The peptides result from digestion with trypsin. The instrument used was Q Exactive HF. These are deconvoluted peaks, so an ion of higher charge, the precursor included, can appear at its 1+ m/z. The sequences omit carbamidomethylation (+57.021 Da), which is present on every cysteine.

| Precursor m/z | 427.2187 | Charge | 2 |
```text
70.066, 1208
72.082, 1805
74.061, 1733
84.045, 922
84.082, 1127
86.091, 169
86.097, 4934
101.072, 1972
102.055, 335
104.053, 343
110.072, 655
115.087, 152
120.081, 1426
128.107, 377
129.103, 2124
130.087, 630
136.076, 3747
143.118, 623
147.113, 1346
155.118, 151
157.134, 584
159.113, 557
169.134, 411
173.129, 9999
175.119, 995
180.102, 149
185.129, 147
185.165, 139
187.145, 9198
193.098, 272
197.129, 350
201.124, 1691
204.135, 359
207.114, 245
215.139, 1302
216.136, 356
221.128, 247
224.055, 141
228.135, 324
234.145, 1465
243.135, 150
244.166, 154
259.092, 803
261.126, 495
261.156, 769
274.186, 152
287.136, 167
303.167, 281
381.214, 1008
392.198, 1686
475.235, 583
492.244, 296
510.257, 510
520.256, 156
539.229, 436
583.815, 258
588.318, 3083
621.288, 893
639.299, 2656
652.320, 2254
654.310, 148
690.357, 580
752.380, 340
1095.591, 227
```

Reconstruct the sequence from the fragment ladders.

Precursor: m/z 427.2187; charge: 2+; neutral mass: 852.423 Da.

Stepping through the y ions from the C-terminus, beginning from water plus a proton (19.018):
y1 147.113: +128.095 = K
y2 234.145: +87.032 = S
y3 381.214: +147.069 = F
y4 510.257: +129.043 = E
y5 639.299: +129.042 = E
y6 752.380: +113.081 = L/I
How far from the last y ion to MH+? 101.05 = T

TLEEFSK is the matched peptide, and its calculated mass is 852.423 Da. The ladders do not distinguish L from I.

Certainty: 99%
Fragment annotation: [(74.061, "a1"), (84.045, "imm(E-H2O)"), (84.082, "imm(K-NH3)"), (86.097, "imm(L/I)"), (102.055, "imm(E)"), (120.081, "imm(F)"), (129.103, "y1-H2O"), (130.087, "y1-NH3"), (147.113, "y1"), (187.145, "a2"), (197.129, "b2-H2O"), (215.139, "b2"), (216.136, "y2-H2O"), (234.145, "y2"), (381.214, "y3"), (492.244, "y4-H2O"), (510.257, "y4"), (621.288, "y5-H2O"), (639.299, "y5"), (752.380, "y6")]